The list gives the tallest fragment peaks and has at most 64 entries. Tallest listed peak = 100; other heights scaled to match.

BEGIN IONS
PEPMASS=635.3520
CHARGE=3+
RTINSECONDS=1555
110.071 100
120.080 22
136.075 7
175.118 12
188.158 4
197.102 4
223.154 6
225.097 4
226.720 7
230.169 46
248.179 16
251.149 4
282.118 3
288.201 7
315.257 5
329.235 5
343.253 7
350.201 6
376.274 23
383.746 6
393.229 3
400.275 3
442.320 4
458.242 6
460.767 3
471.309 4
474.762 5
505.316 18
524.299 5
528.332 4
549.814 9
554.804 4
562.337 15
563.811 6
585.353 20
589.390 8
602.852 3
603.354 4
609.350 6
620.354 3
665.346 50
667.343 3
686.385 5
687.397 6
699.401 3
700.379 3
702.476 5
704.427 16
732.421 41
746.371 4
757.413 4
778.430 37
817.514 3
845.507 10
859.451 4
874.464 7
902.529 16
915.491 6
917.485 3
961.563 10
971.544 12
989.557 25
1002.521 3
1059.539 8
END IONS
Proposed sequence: (+229.16)-VIFITGTDEHGEK(+229.16)
Chance of being right: 99%
Could also be: n/a
Modified residues: a TMT 6/10/11-plex tag on the N-terminus and a TMT 6/10/11-plex tag on K13
Calculated monoisotopic mass: 1903.0457 Da
Mass error: -6.0 ppm
Matched intensity: 36%
Neutral mass: 1903.034 Da
Residues whose order the peaks leave open: T5-E9
Assigned peaks: y1 (376.274), y2 (505.316), y3 (562.337), y4 (699.401), y4²⁺ (350.201), b1 (329.235), b2 (442.320), b3 (589.390), b4 (702.476), b11²⁺ (700.379), imm H (110.071), imm F (120.080), tag ion (230.169)

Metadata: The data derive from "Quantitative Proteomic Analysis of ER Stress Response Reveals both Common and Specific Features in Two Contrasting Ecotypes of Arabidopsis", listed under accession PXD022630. Biological source: Arabidopsis thaliana. Recorded for this sample: material: whole seedlings. enzyme=trypsin. The measurements used Q Exactive as the mass spectrometer and HCD for fragmentation.